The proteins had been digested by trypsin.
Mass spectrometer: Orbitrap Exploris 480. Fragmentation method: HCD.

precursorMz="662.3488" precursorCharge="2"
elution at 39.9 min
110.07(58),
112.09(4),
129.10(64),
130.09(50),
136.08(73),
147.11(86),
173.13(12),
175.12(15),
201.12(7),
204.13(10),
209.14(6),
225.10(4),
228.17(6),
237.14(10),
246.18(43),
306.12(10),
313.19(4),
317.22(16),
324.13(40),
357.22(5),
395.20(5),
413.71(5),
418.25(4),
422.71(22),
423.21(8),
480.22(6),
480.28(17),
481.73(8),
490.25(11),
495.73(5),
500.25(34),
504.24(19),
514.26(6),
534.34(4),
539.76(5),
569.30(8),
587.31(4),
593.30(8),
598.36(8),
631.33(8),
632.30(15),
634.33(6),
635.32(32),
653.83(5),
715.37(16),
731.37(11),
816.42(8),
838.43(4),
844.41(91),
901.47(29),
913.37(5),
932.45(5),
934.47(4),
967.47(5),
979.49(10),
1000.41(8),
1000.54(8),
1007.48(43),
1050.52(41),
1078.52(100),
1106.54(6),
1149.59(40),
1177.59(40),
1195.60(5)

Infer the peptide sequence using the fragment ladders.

Precursor m/z 662.3488 at 2+ works out to 1322.683 Da neutral mass.

y ladder, read from the C-terminal end, beginning with water plus a proton (19.018):
y1 147.11: +128.09 = K
y2 246.18: +99.07 = V
y3 317.22: +71.04 = A
y4 480.28: +163.06 = Y
y? 838.43: +358.15 = a gap that this step does not resolve
y? 967.47: +129.04 = E
From: last y ion; to: whole peptide (MH+); difference: 356.22 = a gap that this step does not resolve

Start at 1.007 (a proton) and follow the b series from the N-terminus:
b2 201.12: +200.11 = a gap that fits L/I + S, or T + V (order open)
b3 357.22: +156.10 = R
b5 587.31: +230.09 = a gap that fits E + T, or M + V (order open)
b6 715.37: +128.06 = Q
b7 844.41: +129.04 = E
b8 1007.48: +163.07 = Y
b9 1078.52: +71.04 = A
b10 1177.59: +99.07 = V
From the last b ion to the whole peptide (MH+ - H2O): 128.09 = K

b 587.31 plus y 838.43 differs from the neutral mass plus two protons by 101.04 = T

That gives (200.11 Da)RETQEYAVK; these steps do not settle the rest.

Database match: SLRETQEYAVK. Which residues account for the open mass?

Gap 200.11 -> SL (200.116)
Its calculated mass is 1322.683 Da, and the precursor gives 1322.683.

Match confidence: almost certain, 99%
Labelled peaks: 147.11 -> y1, 246.18 -> y2, 317.22 -> y3, 480.28 -> y4, 838.43 -> y7, 967.47 -> y8, 201.12 -> b2, 357.22 -> b3, 587.31 -> b5, 715.37 -> b6, 844.41 -> b7, 422.71 -> b7++, 1007.48 -> b8, 504.24 -> b8++, 1078.52 -> b9, 539.76 -> b9++, 1177.59 -> b10, 129.10 -> y1-H2O, 130.09 -> y1-NH3, 228.17 -> y2-H2O, 1106.54 -> y9-NH3, 569.30 -> b5-H2O, 413.71 -> b7-H2O++, 495.73 -> b8-NH3++, 173.13 -> a2, 816.42 -> a7, 979.49 -> a8, 1050.52 -> a9, 1149.59 -> a10, 653.83 -> precursor-NH3++, 112.09 -> imm(R-NH3), 136.08 -> imm(Y)